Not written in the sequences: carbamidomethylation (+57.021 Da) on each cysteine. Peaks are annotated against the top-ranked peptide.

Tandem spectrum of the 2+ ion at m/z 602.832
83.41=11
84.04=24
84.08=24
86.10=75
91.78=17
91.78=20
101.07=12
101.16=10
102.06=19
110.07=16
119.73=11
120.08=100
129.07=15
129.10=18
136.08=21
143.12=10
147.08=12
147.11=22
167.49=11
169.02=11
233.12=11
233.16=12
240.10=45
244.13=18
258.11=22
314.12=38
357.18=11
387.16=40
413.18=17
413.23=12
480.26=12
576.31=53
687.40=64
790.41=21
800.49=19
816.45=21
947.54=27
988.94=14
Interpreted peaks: 147.11 y1 +K; 687.40 y7; 800.49 y8 +L; 947.54 y9 +F; 258.11 b2 +EQ; 129.10 y1-18; 240.10 b2-18; 387.16 b3-18; 102.06 a1; 129.07 int(GA); 357.18 int(GALD); 84.04 imm. E-18; 84.08 imm. K-17; 86.10 imm. L/I; 101.07 imm. Q; 120.08 imm. F
Ranked matches:
1) EQFLGALDLAK [90%]
Share of listed intensity explained: 58%
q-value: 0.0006
Protein match: L-dopachrome tautomerase (Dct, P29812)
Location: 139-149
Organism: Mus musculus

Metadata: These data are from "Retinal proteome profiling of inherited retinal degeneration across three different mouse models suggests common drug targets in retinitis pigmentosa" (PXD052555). Taxonomy: Mus musculus. Proteins were digested with trypsin. Acquisition details: instrument Q Exactive, fragmentation HCD.